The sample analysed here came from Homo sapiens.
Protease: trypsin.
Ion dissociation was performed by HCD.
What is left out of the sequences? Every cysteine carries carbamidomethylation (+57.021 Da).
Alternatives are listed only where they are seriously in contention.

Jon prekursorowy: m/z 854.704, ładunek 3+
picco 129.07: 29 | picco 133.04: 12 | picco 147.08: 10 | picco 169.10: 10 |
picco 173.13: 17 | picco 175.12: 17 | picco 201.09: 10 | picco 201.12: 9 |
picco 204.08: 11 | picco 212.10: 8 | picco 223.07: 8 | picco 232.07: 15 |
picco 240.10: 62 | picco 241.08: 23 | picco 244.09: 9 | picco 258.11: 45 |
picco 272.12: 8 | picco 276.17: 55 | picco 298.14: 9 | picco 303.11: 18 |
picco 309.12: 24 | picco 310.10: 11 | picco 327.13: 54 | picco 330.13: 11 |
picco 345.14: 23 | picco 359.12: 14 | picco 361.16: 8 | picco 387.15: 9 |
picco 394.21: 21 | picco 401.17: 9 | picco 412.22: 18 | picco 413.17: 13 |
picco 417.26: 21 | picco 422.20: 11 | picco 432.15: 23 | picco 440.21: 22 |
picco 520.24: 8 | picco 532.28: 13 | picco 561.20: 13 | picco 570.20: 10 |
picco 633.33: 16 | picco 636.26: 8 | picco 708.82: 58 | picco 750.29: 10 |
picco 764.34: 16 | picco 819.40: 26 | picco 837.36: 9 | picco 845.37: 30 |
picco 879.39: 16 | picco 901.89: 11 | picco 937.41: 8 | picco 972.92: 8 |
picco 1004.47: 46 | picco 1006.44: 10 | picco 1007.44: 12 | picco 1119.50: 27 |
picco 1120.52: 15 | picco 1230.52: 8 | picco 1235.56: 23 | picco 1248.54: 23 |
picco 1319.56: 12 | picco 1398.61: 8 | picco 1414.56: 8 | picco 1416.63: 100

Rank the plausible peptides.
1. EQSICAAEEQPAEDGQGETN[Deamidated]KNR (90%)
2. EQSICAAEEQPAEDGQGETNKN[Deamidated]R (10%)
Localization is not certain.

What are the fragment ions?
y1 175.12, y3 417.26, y4 532.28, y5 633.33, y7 819.40, y9 1004.47, y10 1119.50, y11 1248.54, y13 1416.63, y13++ 708.82, y15++ 837.36, y16++ 901.89, y17++ 937.41, y18++ 972.92, b2 258.11, b3 345.14, y11-H2O 1230.52, y13-H2O 1398.61, y14-NH3++ 764.34, b2-H2O 240.10, b2-NH3 241.08, b3-H2O 327.13, b4-H2O 440.21, int. PA 169.10, int. SI-CO 173.13, int. AE 201.09, int. SI 201.12, int. CA-CO 204.08, int. CA 232.07, int. AAE 272.12, int. PAE 298.14, int. CAA 303.11, int. AEE 330.13, int. SIC 361.16, int. EEQ 387.15, int. AAEE 401.17, int. PAED 413.17, int. CAAE 432.15, Imm-C(cam) 133.04
Looks chimeric with: QDDIDLQKDDEDTR (2+, m/z 853.38): b2 244.09, y2 276.17, b3 359.12, y4 520.24, y6 750.29, y8 1006.44